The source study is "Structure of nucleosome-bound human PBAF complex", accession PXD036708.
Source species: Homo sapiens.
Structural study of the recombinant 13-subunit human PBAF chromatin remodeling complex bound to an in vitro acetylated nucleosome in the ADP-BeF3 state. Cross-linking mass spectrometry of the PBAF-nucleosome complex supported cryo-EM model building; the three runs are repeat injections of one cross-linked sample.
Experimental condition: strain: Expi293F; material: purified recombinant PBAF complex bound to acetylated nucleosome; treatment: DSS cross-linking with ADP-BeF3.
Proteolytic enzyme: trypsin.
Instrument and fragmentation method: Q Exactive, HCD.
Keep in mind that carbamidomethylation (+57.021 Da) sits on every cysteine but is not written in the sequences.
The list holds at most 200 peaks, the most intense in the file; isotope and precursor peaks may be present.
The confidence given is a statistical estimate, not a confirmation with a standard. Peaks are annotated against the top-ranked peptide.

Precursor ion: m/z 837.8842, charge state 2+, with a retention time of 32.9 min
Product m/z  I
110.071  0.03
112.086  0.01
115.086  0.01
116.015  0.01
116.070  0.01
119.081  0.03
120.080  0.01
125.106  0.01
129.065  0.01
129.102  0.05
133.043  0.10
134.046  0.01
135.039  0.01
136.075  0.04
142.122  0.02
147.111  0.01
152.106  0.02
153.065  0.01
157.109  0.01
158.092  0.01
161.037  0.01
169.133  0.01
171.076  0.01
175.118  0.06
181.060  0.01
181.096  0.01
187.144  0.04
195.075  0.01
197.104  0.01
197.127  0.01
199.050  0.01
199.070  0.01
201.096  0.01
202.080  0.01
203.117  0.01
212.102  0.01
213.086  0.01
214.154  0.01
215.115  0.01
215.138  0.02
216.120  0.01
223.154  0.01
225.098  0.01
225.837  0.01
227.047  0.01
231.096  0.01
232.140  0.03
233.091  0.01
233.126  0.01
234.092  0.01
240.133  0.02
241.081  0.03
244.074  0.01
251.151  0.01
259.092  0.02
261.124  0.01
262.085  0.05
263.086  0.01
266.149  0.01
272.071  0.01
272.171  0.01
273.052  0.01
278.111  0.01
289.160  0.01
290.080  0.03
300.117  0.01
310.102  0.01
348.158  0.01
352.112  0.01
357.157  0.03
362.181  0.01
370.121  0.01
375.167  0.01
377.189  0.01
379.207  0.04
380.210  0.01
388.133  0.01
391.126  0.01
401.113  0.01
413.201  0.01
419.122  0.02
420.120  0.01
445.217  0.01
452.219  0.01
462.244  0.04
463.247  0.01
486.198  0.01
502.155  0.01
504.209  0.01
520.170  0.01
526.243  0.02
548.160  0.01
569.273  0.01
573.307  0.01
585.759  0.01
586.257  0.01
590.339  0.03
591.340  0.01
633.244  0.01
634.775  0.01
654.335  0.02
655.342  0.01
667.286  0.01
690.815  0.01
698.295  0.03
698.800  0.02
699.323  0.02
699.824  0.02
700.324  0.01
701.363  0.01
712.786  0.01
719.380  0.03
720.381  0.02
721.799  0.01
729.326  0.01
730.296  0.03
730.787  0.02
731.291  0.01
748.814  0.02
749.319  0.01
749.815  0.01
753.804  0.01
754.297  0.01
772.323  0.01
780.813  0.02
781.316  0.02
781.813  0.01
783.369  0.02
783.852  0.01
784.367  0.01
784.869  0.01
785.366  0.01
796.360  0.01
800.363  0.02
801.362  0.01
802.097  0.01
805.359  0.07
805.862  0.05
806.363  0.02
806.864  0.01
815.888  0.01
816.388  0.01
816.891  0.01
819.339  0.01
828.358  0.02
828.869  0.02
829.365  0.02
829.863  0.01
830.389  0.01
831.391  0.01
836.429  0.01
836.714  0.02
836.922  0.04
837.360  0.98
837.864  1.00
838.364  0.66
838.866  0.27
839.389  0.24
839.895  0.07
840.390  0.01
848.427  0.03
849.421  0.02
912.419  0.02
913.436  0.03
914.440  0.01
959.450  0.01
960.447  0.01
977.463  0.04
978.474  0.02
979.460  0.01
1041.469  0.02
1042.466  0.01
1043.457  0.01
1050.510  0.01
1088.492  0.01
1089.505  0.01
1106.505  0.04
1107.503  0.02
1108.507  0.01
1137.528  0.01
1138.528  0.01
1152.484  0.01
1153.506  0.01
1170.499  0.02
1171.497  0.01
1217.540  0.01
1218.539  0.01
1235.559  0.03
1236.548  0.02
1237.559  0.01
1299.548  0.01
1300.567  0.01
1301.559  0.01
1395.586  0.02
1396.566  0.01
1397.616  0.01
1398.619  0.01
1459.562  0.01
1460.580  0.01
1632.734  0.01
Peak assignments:
175.12: y1
452.22: y3
729.33: y5
800.36: y6
913.44: y7
1050.51: y8
1137.53: y9
569.27: y9²⁺
699.32: y11²⁺
278.11: b2
375.17: b3
157.11: y1-H2O
158.09: y1-NH3
690.82: y11-NH3²⁺
357.16: b3-H2O
828.87: precursor-H2O²⁺
110.07: immonium H
112.09: immonium R-NH3
136.08: immonium Y
699.82: y11²⁺+i
700.32: y11²⁺+2i
801.36: y6+i
829.37: precursor-H2O²⁺+i
829.86: precursor-H2O²⁺+2i
914.44: y7+i
1138.53: y9+i
Proposed peptide: YNPYSHLAYNNYR
Estimated probability: 99%
Modified residues: none | Precursor error: -2.9 ppm | Explained intensity: 7% | Backbone bonds with an ion: 9 of 12 | Taxon: Homo sapiens | Observed mass: 1673.754 Da | Specificity: one end was not made by the enzyme